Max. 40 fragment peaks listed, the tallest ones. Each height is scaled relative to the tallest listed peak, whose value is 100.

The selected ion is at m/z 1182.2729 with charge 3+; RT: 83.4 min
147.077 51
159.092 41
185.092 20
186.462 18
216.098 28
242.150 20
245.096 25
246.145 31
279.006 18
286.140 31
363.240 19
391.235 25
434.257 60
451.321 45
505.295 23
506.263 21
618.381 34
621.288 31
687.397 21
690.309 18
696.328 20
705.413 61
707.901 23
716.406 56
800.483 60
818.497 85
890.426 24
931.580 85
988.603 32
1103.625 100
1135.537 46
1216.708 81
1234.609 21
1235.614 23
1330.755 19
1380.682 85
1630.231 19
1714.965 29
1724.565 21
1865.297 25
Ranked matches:
- (tmtpro)-EALSIIGDINTTTVSTPM(ox)PPPVDDSWLQVQ | 0.85
Cleavages seen: 13 of 29 | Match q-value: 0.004 | Protein: Dynamin-1 (Dnm1, P39053) | Organism: Mus musculus | Neutral mass: 3543.797 Da
Annotation:
m/z 147.077: y1 +Q
m/z 246.145: y2 +V
m/z 1380.682: y12
m/z 434.257: b1 +(tmtpro)-E
m/z 505.295: b2 +A
m/z 618.381: b3 +L
m/z 705.413: b4 +S
m/z 818.497: b5 +I
m/z 931.580: b6 +I
m/z 988.603: b7 +G
m/z 1103.625: b8 +D
m/z 1216.708: b9 +I
m/z 1330.755: b10 +N
m/z 687.397: b4-18
m/z 800.483: b5-18
m/z 1714.965: b14-18
m/z 216.098: internal NT
m/z 242.150: internal LQ
m/z 245.096: internal PM(ox)
m/z 286.140: internal IGD
m/z 391.235: internal PPPV
m/z 506.263: internal PPPVD
m/z 621.288: internal PPPVDD
m/z 159.092: imm(W)

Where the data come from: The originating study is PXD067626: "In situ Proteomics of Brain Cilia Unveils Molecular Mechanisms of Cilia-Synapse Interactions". The sample analysed here came from Mus musculus. The sample: extract: streptavidin-enriched biotinylated proteins; fraction: fraction 6. Peptides were produced with trypsin as the protease. Method used for fragmentation: HCD.